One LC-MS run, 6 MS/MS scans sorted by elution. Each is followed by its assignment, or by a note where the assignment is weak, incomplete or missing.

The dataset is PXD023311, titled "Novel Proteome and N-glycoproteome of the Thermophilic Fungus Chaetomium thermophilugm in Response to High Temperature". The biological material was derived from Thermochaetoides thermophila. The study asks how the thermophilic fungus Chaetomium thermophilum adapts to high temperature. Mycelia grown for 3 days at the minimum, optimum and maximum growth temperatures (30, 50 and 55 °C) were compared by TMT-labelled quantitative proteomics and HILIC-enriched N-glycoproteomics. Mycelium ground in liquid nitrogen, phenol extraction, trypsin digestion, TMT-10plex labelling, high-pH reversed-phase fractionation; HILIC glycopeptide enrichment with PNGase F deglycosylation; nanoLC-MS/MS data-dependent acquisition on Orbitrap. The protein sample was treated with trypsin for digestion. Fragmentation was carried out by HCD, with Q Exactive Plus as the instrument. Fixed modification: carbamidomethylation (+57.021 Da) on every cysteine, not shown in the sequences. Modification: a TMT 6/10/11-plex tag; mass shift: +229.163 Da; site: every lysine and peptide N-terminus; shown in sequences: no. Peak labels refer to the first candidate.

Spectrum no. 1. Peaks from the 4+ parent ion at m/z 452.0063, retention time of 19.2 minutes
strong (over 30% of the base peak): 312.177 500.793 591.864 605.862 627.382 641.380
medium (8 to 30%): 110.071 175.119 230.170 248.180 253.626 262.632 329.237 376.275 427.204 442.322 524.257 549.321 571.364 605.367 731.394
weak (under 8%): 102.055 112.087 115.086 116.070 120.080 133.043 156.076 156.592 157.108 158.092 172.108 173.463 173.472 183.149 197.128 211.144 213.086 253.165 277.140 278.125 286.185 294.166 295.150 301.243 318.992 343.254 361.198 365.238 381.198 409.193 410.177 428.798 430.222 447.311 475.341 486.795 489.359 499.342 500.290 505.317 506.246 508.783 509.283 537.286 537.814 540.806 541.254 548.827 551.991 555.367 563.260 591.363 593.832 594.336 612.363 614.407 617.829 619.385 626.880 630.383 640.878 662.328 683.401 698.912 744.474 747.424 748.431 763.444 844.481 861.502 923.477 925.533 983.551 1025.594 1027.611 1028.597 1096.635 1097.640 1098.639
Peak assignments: 102.055 [immonium E] | 110.071 [immonium H] | 112.087 [immonium R-NH3] | 133.043 [immonium C(cam)] | 156.592 [y2++] | 157.108 [y1-H2O] | 158.092 [y1-NH3] | 175.119 [y1] | 183.149 [PL-CO internal] | 211.144 [PL internal] | 213.086 [PN[Deamidated] internal] | 230.170 [intact tag] | 262.632 [y4++] | 294.166 [y2-H2O] | 295.150 [y2-NH3] | 301.243 [a1] | 312.177 [y2] | 329.237 [b1] | 409.193 [y3-H2O] | 410.177 [y3-NH3] | 427.204 [y3] | 430.222 [CIR internal] | 442.322 [b2] | 500.793 [b6++] | 506.246 [y4-H2O] | 524.257 [y4] | 537.814 [y9++] | 540.806 [b7-NH3++] | 549.321 [b7++] | 571.364 [b3] | 605.862 [b8++] | 617.829 [y10++] | 641.380 [b9++] | 731.394 [b4] | 747.424 [b11++] | 844.481 [b5] | 983.551 [b6-NH3] | 1097.640 [b7] | 1098.639 [b7 13C]
Top hit: VLECIRPLAPN[Deamidated]HR
Assignment confidence: very high
Modifications: deamidation on N11
Calculated monoisotopic mass: 1803.9981 Da
Observed mass: 1803.996 Da

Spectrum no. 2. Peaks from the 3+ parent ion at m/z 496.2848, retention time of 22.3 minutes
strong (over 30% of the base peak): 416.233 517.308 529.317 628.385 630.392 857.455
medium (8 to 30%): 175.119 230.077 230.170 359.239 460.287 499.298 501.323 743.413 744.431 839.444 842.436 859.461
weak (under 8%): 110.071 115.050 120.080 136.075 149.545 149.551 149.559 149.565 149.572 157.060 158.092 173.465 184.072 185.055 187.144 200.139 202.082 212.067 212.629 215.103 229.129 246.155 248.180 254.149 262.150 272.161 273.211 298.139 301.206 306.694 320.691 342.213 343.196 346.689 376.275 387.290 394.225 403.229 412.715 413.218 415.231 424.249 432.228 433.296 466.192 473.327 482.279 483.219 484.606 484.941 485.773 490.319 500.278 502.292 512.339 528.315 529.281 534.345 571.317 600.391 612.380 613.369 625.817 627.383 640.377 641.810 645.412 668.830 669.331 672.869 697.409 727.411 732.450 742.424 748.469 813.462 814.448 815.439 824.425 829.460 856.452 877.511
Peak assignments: 158.092 [y1-NH3] | 175.119 [y1] | 202.082 [N[Deamidated]N-CO internal] | 215.103 [VN[Deamidated] internal] | 229.129 [y2-NH3] | 230.077 [N[Deamidated]N internal] | 230.170 [intact tag] | 246.155 [y2] | 254.149 [LGT-H2O internal] | 272.161 [LGT internal] | 273.211 [a1] | 301.206 [b1] | 306.694 [y6-H2O++] | 342.213 [y3-NH3] | 343.196 [GTIA internal] | 359.239 [y3] | 416.233 [b2] | 460.287 [y4] | 499.298 [y5-H2O] | 500.278 [y5-NH3] | 501.323 [a3] | 517.308 [y5] | 529.317 [b3] | 600.391 [a4] | 612.380 [y6-H2O] | 613.369 [y6-NH3] | 628.385 [b4] | 630.392 [y6] | 727.411 [y7-NH3] | 743.413 [b5] | 744.431 [y7] | 829.460 [a6] | 839.444 [b6-H2O] | 842.436 [y8-NH3] | 857.455 [b6] | 859.461 [y8]
Top hit: ADLVN[Deamidated]NLGTIAR
Assignment confidence: very high
Modifications: deamidation on N5
Calculated monoisotopic mass: 1485.8354 Da
Observed mass: 1485.833 Da

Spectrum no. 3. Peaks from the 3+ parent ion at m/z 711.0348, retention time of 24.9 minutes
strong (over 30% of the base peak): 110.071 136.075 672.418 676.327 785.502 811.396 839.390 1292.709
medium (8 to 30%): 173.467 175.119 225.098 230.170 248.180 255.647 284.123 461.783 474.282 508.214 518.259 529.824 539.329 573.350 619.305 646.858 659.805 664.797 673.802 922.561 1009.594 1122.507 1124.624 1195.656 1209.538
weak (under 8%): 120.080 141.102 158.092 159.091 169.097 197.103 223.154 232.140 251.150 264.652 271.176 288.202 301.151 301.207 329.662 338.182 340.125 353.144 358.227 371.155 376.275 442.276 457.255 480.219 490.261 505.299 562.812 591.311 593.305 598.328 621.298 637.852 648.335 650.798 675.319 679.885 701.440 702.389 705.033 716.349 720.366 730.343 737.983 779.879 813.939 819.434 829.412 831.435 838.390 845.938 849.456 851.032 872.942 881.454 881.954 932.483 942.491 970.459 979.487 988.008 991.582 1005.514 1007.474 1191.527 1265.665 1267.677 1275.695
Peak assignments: 110.071 [immonium H] | 136.075 [immonium Y] | 141.102 [PA-CO internal] | 158.092 [y1-NH3] | 159.091 [immonium W] | 169.097 [PA internal] | 175.119 [y1] | 197.103 [SH-CO internal] | 223.154 [HI-CO internal] | 225.098 [SH internal] | 230.170 [intact tag] | 251.150 [HI internal] | 271.176 [y2-NH3] | 284.123 [PAD internal] | 288.202 [y2] | 301.207 [b1] | 338.182 [SHI internal] | 340.125 [DSH internal] | 358.227 [b2] | 371.155 [PADS internal] | 457.255 [y3-NH3] | 461.783 [y7++] | 474.282 [y3] | 490.261 [a3] | 505.299 [y8++] | 508.214 [PADSH internal] | 518.259 [b3] | 562.812 [y9++] | 573.350 [y4] | 591.311 [a4] | 598.328 [y10++] | 619.305 [b4] | 621.298 [PADSHI internal] | 637.852 [y11-H2O++] | 646.858 [y11++] | 648.335 [a5] | 664.797 [b11-H2O++] | 672.418 [y5] | 673.802 [b11++] | 676.327 [b5] | 705.033 [p-H2O+++] | 730.343 [b12++] | 779.879 [b13++] | 785.502 [y6] | 811.396 [a6] | 829.412 [b14++] | 839.390 [b6] | 922.561 [y7] | 979.487 [a8] | 991.582 [y8-H2O] | 1007.474 [b8] | 1009.594 [y8] | 1122.507 [b9] | 1124.624 [y9] | 1191.527 [b10-H2O] | 1195.656 [y10] | 1209.538 [b10] | 1292.709 [y11]
Top hit: AGCTGYPADSHIVVWLR
Assignment confidence: very high
Modifications: only the fixed ones
Calculated monoisotopic mass: 2130.0883 Da
Observed mass: 2130.083 Da

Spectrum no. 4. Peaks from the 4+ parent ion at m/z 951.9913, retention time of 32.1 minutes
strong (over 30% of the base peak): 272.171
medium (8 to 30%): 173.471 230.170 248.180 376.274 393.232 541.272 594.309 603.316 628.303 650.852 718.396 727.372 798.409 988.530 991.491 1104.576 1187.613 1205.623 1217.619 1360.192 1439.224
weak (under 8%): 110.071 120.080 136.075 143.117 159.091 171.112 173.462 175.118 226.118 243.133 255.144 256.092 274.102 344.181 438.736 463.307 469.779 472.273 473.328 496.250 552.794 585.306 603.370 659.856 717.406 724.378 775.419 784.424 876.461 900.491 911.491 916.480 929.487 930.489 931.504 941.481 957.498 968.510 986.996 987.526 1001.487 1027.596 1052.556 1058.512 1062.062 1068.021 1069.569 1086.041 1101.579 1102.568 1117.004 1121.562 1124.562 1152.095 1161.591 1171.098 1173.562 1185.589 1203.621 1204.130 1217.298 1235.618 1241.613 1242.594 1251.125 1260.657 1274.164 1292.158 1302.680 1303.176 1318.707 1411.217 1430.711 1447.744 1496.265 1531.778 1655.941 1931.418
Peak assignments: 136.075 [immonium Y] | 143.117 [VA-CO internal] | 171.112 [VA internal] | 175.118 [y1] | 230.170 [intact tag] | 243.133 [IE internal] | 255.144 [y2-NH3] | 256.092 [DGT-H2O internal] | 272.171 [y2] | 274.102 [DGT internal] | 344.181 [TIE internal] | 393.232 [b1] | 472.273 [b2-H2O] | 541.272 [y5] | 603.370 [b3] | 628.303 [y6] | 718.396 [b4] | 727.372 [y7] | 775.419 [b5] | 798.409 [y8] | 876.461 [b6] | 911.491 [y9] | 968.510 [y10] | 988.530 [b16++] | 991.491 [b7] | 1069.569 [y11] | 1101.579 [b18++] | 1104.576 [b8] | 1152.095 [b19++] | 1187.613 [b9-H2O] | 1205.623 [b9] | 1241.613 [y13] | 1318.707 [b10] | 1447.744 [b11]
Top hit: YPIDGTDLTIEVATTRPETM[Oxidation]LGDTGIAVSPGDPR isolated at M+1
Assignment confidence: high
Modifications: oxidation on M20
Calculated monoisotopic mass: 3802.9138 Da
Observed mass: 3803.936 Da (M+1 peak)

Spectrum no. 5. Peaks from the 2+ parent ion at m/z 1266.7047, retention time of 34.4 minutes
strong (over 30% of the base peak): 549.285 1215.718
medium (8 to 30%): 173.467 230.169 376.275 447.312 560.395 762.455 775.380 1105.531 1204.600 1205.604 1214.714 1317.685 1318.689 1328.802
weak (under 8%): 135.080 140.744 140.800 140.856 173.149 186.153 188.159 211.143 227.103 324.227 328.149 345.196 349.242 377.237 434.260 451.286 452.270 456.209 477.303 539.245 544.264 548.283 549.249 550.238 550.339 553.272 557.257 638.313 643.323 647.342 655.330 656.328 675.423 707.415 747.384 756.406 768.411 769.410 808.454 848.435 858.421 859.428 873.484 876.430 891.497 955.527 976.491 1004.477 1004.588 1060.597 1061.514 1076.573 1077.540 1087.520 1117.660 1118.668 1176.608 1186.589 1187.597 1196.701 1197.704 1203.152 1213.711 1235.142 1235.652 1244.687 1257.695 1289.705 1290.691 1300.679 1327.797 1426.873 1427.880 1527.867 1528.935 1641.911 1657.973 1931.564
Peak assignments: 211.143 [LP internal] | 227.103 [PE internal] | 230.169 [intact tag] | 324.227 [LPL internal] | 328.149 [PET internal] | 349.242 [a1] | 376.275 [y1] | 377.237 [b1] | 434.260 [b2] | 447.312 [y2] | 456.209 [PETQ internal] | 549.285 [b3] | 557.257 [PETQT internal] | 560.395 [y3] | 655.330 [PLLESD internal] | 656.328 [PETQTV internal] | 675.423 [y4] | 747.384 [a5] | 762.455 [y5] | 775.380 [b5] | 848.435 [a6] | 858.421 [b6-H2O] | 859.428 [b6-H2O 13C] | 873.484 [y6-H2O] | 876.430 [b6] | 891.497 [y6] | 976.491 [a7] | 1004.477 [b7] | 1004.588 [y7] | 1077.540 [a8] | 1087.520 [b8-H2O] | 1105.531 [b8] | 1117.660 [y8] | 1118.668 [y8 13C] | 1176.608 [a9] | 1186.589 [b9-H2O] | 1187.597 [b9-H2O 13C] | 1196.701 [y9-H2O] | 1197.704 [y9-H2O 13C] | 1204.600 [b9] | 1205.604 [b9 13C] | 1214.714 [y9] | 1215.718 [y9 13C] | 1257.695 [p-NH3++] | 1317.685 [b10] | 1318.689 [b10 13C] | 1327.797 [y10] | 1328.802 [y10 13C] | 1426.873 [y11] | 1427.880 [y11 13C]
Top hit: FGDPETQTVLPLLESDLAK isolated at M+1
Assignment confidence: very high
Modifications: only the fixed ones
Calculated monoisotopic mass: 2530.3936 Da
Observed mass: 2531.395 Da (M+1 peak)

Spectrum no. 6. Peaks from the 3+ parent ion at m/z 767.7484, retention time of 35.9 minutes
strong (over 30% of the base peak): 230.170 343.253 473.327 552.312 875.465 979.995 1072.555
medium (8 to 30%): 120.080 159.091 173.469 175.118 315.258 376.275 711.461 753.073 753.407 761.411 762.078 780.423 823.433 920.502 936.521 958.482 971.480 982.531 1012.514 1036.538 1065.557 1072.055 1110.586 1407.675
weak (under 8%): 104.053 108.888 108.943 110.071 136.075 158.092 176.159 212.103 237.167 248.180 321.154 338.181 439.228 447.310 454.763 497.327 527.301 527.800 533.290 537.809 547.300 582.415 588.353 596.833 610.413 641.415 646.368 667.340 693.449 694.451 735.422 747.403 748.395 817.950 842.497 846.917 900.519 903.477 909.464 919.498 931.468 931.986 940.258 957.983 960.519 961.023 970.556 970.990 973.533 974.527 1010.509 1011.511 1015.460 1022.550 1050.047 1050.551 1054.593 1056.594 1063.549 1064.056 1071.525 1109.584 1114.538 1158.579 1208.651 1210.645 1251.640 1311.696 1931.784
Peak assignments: -
Top hit: unassigned
Observed mass: 2300.223 Da